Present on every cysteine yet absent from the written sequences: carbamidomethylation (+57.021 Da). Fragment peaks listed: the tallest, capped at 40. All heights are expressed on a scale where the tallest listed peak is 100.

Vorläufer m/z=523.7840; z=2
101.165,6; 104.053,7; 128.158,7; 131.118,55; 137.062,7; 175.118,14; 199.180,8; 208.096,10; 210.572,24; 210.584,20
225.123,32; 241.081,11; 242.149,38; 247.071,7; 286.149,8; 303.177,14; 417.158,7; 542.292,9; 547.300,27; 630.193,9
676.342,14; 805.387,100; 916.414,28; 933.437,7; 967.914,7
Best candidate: no peptide assigned

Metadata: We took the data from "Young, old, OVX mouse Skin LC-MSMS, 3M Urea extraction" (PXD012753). The material is from Mus musculus. Experimental condition: material: ventral skin; extract: urea extraction. Instrument of acquisition: Q Exactive.